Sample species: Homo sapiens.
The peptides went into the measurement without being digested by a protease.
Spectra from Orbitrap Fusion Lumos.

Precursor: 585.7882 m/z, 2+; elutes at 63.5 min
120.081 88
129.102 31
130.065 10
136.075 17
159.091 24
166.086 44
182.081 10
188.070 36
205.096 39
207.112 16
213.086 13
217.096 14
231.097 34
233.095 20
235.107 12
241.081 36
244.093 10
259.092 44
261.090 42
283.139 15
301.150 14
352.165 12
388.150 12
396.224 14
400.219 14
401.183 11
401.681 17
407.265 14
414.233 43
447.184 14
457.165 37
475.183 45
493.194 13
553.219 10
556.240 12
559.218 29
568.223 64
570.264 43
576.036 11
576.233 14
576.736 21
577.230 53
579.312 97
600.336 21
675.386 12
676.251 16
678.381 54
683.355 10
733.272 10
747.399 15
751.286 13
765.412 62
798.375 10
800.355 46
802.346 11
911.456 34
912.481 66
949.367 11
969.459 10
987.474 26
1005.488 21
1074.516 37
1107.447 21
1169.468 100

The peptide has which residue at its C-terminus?
Residue: phenylalanine (F).

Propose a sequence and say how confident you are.
EEFSVGDKLF - 99%

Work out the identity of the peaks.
[(120.081, "imm. F"), (166.086, "y1"), (231.097, "a2"), (241.081, "b2-18"), (259.092, "b2"), (301.150, "internal-GDK"), (388.150, "b3-18"), (400.219, "internal-VGDK"), (407.265, "y3"), (414.233, "internal-GDKL"), (475.183, "b4-18"), (493.194, "b4"), (579.312, "y5"), (678.381, "y6"), (747.399, "y7-18"), (765.412, "y7"), (912.481, "y8"), (987.474, "b9-18"), (1005.488, "b9")]

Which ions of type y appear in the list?
y1, y3, y5, y6, y7 and y8.

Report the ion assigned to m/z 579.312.
At m/z 579.312 the ion is y5, which denotes the last 5 residues (GDKLF), charge 1+.